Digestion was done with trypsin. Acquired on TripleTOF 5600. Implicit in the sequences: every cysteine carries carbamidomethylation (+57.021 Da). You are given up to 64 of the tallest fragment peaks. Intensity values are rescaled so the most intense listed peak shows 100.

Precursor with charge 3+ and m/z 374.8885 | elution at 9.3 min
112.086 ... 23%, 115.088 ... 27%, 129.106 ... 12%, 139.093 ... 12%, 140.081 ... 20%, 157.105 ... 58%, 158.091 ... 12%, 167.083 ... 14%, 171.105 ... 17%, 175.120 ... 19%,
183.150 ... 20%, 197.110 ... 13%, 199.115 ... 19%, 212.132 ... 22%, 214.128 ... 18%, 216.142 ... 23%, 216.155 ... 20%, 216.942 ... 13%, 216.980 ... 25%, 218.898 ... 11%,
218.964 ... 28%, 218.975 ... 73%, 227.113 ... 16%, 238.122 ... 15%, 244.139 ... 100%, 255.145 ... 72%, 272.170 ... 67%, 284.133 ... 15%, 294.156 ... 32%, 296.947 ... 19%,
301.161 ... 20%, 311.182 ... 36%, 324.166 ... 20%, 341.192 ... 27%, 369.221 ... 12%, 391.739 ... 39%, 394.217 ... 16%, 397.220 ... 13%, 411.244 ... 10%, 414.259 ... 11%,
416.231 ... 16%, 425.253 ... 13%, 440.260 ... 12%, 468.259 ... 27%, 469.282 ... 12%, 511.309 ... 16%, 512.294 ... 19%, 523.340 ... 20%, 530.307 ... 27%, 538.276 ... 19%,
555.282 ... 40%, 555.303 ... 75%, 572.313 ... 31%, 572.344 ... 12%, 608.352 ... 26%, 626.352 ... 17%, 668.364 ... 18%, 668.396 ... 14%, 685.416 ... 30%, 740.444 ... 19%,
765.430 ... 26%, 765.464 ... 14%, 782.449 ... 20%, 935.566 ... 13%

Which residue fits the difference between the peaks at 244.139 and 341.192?
The observed gap, 97.053, agrees with the residue mass of proline (P), 97.053.

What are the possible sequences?
RSPPLSGRPR [99%]

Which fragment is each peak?
175.12 y1 +R, 272.17 y2 +P, 685.42 y6, 782.45 y7 +P, 391.74 y7(2+), 440.26 y8(2+) +P, 244.14 b2 +RS, 341.19 b3 +P, 158.09 y1-NH3, 255.15 y2-NH3, 411.24 y3-NH3, 468.26 y4-NH3, 555.30 y5-NH3, 668.40 y6-NH3, 765.43 y7-NH3, 227.11 b2-NH3, 324.17 b3-NH3, 216.14 a2, 301.16 int(SGR), 311.18 int(GRP), 608.35 int(PPLSGR), 112.09 imm R-NH3

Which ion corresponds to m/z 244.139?
Ion b2 is the peak at m/z 244.139: the first 2 residues (RS), charge 1+.

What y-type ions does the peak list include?
y1, y2, y6, y7 and y8.